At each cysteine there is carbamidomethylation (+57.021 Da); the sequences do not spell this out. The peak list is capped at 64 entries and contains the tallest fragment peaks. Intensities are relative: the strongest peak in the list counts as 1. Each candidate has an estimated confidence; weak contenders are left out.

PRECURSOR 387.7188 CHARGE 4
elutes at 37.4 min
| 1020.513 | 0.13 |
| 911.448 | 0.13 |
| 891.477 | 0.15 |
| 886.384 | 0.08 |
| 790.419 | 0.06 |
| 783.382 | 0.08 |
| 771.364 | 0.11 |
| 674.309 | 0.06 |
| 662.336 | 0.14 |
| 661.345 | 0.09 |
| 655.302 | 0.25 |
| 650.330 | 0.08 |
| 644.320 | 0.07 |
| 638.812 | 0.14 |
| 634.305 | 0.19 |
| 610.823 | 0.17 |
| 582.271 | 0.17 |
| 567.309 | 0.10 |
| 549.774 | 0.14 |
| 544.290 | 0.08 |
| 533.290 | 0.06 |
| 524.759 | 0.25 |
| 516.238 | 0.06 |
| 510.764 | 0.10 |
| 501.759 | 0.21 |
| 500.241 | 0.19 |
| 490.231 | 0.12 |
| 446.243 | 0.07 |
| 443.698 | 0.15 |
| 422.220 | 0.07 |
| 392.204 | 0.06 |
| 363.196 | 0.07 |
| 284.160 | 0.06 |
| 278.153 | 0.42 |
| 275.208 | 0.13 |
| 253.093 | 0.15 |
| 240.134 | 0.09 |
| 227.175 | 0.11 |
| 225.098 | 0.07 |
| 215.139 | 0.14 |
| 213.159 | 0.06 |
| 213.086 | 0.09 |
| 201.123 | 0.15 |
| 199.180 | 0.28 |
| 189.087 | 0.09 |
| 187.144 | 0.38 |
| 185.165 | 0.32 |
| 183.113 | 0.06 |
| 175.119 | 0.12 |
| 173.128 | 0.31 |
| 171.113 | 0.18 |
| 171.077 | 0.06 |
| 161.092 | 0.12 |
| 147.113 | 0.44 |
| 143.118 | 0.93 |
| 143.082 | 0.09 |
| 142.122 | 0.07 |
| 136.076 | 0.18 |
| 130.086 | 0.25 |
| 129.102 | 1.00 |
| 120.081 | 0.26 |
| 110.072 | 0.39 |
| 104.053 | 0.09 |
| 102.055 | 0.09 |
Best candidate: ILTSIETKEEEKK (0.99)
PTMs: none
Chemical formula: C67H118N16O25
Intensity explained: 33%
Backbone bonds with an ion: 10 of 12
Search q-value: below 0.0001
Source protein: 14-3-3 protein epsilon (DPMN_015430, A0A9D4NB14)
Precursor neutral mass: 1546.846 Da
Residues whose order the peaks leave open: none
Fragment matches: 147.113 [y1]; 275.208 [y2]; 533.290 [y4]; 662.336 [y5]; 790.419 [y6]; 891.477 [y7]; 446.243 [y7 2+]; 1020.513 [y8]; 510.764 [y8 2+]; 567.309 [y9 2+]; 610.823 [y10 2+]; 661.345 [y11 2+]; 227.175 [b2]; 129.102 [y1-H2O]; 130.086 [y1-NH3]; 644.320 [y5-H2O]; 501.759 [y8-H2O 2+]; 199.180 [a2]; 102.055 [imm E]

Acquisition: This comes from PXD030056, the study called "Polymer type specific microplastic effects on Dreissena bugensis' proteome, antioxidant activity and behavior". Biological source: Dreissena rostriformis bugensis. The sample: material: digestive gland. Digested with trypsin. These spectra were measured on Q Exactive HF-X.